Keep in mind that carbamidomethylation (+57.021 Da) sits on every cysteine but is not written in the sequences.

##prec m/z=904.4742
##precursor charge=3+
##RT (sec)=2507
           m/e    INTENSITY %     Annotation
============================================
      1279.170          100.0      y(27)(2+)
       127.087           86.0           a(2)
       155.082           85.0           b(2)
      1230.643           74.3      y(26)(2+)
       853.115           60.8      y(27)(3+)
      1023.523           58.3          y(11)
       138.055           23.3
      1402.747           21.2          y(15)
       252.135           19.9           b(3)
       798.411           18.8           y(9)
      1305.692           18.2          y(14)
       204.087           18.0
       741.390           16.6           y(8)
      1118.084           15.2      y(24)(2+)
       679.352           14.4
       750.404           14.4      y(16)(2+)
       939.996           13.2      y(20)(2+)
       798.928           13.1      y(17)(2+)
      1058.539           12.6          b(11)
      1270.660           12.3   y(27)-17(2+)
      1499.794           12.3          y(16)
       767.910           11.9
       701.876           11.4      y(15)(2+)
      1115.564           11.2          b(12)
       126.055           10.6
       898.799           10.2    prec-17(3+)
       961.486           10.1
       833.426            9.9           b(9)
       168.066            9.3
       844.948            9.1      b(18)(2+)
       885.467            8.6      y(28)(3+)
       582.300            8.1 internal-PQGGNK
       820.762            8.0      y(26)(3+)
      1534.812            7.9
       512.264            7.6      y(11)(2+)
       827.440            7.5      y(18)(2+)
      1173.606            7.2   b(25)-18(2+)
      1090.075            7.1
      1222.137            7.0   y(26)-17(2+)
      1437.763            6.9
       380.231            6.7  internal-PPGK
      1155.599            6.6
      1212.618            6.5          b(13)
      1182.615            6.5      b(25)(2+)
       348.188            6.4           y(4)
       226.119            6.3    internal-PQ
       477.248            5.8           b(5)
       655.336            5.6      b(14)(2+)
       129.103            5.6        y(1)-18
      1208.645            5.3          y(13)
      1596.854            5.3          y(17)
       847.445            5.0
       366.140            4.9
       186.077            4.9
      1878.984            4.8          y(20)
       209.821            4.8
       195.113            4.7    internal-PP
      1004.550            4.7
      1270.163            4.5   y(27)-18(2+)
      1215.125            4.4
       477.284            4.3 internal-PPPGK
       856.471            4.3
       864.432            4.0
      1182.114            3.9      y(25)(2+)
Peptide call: GPPPQGGNKPQGPPPPGKPQGPPAQGGSK (very high, 99%)
Formula: C119H187N37O36
Precursor mass error: +2.5 ppm
Matched intensity: 84%
Bonds covered: 16 of 28
Source protein: Basic salivary proline-rich protein 1 (PRB1, P04280)
Protein positions: 303-331
Order not shown by the fragments: G6-K9, P10-Q11, G17-K18, P19-Q20, P22-Q25, G26-K29

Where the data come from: Organism of origin: Homo sapiens. Sample details: material: stimulated saliva; extract: LysC and trypsin digest; method: nano-LC C18 reversed phase, Q Exactive HF, top12 DDA HCD. Precursor fragmentation: HCD.